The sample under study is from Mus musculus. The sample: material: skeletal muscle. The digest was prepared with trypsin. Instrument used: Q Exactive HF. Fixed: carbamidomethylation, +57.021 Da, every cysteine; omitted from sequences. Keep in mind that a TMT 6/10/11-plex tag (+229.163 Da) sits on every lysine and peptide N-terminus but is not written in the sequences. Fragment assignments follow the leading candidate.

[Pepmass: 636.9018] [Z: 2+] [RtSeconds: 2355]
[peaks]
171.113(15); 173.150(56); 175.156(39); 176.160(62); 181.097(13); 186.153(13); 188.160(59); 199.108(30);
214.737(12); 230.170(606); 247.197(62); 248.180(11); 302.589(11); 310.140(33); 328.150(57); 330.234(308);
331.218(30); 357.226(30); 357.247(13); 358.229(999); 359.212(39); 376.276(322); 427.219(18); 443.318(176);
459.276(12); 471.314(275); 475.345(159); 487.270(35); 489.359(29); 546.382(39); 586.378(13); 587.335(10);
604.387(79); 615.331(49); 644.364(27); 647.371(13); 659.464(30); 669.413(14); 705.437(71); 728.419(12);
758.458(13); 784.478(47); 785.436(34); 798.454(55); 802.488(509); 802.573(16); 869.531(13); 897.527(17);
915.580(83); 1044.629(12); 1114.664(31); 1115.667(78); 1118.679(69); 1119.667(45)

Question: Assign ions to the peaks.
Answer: y(1) +K 376.28, y(2) +V 475.35, y(3) +E 604.39, y(4) +T 705.44, y(5) +P 802.49, y(6) +I 915.58, b(1) +Q 358.23, b(2) +I 471.31, b(4) +PT 669.41, b(5) +E 798.45, b(6) +V 897.53, y(3)-H2O 586.38, y(5)-H2O 784.48, a(1) 330.23, a(2) 443.32, a(6) 869.53, internal-PT-CO 171.11, internal-PT-H2O 181.10, internal-PT 199.11, internal-PTE-H2O 310.14, internal-PTE 328.15, internal-PTEV 427.22, tag ion 230.17

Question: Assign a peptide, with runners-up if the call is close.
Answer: QIPTEVK, probability 0.99
Probable co-eluting peptide: EQQLGLK, charge 2, m/z 637.40; its peaks: b(2) 487.27, y(2) 489.36, y(3) 546.38, b(3) 615.33, y(4) 659.46, b(4) 728.42, b(5) 785.44